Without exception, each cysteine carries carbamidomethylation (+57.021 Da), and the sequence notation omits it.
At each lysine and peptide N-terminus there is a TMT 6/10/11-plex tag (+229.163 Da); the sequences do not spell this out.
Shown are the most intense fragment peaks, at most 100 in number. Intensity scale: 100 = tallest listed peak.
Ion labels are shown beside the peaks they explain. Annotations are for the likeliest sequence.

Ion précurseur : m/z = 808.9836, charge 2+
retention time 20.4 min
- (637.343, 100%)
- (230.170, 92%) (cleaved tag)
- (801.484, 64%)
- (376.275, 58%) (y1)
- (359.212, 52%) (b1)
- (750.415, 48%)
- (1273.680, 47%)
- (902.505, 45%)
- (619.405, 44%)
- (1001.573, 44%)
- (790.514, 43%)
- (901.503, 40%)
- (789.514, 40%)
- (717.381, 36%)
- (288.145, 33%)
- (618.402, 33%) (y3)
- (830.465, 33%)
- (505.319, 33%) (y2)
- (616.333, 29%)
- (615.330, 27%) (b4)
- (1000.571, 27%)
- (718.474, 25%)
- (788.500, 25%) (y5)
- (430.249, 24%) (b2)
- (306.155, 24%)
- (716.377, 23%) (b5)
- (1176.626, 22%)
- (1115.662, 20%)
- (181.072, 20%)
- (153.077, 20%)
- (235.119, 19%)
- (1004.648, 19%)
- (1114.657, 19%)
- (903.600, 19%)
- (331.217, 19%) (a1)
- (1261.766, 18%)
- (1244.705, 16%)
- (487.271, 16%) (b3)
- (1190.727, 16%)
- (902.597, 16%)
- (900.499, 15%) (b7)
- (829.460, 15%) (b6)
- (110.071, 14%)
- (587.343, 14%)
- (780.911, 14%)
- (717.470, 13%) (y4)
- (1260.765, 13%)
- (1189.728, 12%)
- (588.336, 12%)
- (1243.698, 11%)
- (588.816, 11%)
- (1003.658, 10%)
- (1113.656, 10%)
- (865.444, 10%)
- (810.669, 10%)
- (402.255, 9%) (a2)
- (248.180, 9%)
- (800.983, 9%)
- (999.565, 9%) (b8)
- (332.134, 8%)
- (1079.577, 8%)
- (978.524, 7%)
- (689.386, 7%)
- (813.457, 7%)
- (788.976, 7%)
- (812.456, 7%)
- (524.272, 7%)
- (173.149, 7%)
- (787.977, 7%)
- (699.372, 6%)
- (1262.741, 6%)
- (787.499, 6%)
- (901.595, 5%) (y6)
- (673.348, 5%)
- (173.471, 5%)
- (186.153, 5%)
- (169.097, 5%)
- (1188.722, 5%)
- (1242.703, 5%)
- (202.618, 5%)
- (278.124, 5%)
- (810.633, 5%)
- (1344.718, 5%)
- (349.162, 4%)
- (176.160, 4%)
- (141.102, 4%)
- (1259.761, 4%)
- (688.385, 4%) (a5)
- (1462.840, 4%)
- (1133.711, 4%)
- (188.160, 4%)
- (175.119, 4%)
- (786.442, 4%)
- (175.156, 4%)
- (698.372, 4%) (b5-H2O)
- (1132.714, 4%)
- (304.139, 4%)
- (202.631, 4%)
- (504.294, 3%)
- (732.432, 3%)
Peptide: EAGQTIAVIEK
Certainty: very high
Modified residues: only the fixed ones | Chemical formula: C66[13C]8H127N15[15N]2O22 | Monoisotopic mass: 1615.9551 Da | Precursor mass error: -1.5 ppm | Cleavages seen: 10 of 10 | Protein's organism: Chaetomium thermophilum | Stretches of unproven order: none

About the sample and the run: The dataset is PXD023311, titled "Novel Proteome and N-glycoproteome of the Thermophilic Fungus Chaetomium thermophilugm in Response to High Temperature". The sample analysed here came from Thermochaetoides thermophila. Sample conditions: strain: CGMCC 3.17990; material: mycelium; medium: CCM medium; time: 3 days growth; temperature: 30, 50 and 55 °C mixed in one TMT set; fraction: 15. The sample was digested using trypsin. Fragmentation was carried out by HCD, with Q Exactive Plus as the instrument.